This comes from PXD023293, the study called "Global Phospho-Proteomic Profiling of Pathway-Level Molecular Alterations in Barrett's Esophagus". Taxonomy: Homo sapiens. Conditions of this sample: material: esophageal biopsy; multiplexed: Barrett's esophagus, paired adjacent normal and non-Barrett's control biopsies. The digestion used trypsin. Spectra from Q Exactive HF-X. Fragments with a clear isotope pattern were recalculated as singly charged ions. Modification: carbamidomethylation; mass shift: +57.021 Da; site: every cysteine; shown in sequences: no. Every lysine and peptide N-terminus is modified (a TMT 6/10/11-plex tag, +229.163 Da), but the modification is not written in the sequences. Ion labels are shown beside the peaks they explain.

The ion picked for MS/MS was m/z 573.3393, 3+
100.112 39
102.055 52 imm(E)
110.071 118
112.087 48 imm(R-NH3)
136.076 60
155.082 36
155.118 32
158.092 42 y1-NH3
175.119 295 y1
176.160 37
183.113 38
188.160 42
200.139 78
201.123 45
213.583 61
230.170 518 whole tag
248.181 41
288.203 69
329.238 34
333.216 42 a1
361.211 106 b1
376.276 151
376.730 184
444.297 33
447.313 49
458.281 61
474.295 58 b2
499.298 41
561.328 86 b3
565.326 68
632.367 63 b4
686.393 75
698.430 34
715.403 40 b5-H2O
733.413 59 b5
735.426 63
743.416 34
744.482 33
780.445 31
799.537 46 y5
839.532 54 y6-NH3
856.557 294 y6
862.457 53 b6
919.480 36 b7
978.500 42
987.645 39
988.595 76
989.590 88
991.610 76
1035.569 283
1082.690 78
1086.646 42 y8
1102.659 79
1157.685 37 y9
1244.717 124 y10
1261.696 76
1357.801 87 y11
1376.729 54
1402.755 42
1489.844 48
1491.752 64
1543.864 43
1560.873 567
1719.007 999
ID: MISATEGPVKAR (99%)
Modified residues: only the fixed ones; Formula: C69[13C]8H134N18[15N]2O21S; Monoisotopic mass: 1716.9962 Da; Mass error: -0.1 ppm; Intensity explained: 34%; Bond coverage: 8 of 11; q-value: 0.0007; Source protein: MTOR-associated protein MEAK7 (MEAK7, Q6P9B6); Protein positions: 113-124; Stretches of unproven order: P8-A11